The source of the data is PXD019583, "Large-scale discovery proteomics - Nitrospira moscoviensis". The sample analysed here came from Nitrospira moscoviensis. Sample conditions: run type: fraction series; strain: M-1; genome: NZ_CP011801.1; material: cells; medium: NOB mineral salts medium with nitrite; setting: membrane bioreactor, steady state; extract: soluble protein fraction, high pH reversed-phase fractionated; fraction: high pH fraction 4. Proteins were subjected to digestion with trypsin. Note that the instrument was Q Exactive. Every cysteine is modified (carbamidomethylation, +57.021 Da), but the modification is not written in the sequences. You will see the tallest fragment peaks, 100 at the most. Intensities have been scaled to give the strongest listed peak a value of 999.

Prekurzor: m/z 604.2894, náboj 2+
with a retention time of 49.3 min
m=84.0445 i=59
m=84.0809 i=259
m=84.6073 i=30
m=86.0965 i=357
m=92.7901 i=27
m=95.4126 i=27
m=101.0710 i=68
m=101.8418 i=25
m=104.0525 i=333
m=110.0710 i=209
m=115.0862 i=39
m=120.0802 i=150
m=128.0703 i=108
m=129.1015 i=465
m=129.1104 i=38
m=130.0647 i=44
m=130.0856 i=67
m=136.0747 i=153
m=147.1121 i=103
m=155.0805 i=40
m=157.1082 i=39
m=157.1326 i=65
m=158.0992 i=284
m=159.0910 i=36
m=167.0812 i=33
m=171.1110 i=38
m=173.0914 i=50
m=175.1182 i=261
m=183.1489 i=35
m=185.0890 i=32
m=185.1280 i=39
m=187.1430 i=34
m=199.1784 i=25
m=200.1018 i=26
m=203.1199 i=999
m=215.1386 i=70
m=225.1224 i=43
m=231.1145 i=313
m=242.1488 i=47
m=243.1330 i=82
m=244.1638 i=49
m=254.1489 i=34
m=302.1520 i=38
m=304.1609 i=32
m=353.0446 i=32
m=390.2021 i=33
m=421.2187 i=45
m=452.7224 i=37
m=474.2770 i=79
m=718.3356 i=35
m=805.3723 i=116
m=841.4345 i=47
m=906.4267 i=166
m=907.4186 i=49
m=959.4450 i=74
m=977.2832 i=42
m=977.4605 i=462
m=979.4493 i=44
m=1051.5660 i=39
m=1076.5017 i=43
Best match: MVATSDEWIR
Probability correct: 99%
Mods: none
Matched intensity: 53%
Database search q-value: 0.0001
From protein: Beta-ketoacyl-[acyl-carrier-protein] synthase III (fabH, A0A0K2G811)
Protein positions: 25-34
Organism: Nitrospira moscoviensis
Measured neutral mass: 1206.564 Da
Residues whose order the peaks leave open: M1-V2, D6-E7, W8-I9
Fragment ions:
175.1182  y1
474.2770  y3
718.3356  y5
805.3723  y6
906.4267  y7
977.4605  y8
231.1145  b2
302.1520  b3
157.1082  y1-H2O
959.4450  y8-H2O
203.1199  a2
155.0805  int. AT-H2O
171.1110  int. VA
173.0914  int. AT
84.0445  imm. E-H2O
86.0965  imm. L/I
104.0525  imm. M
159.0910  imm. W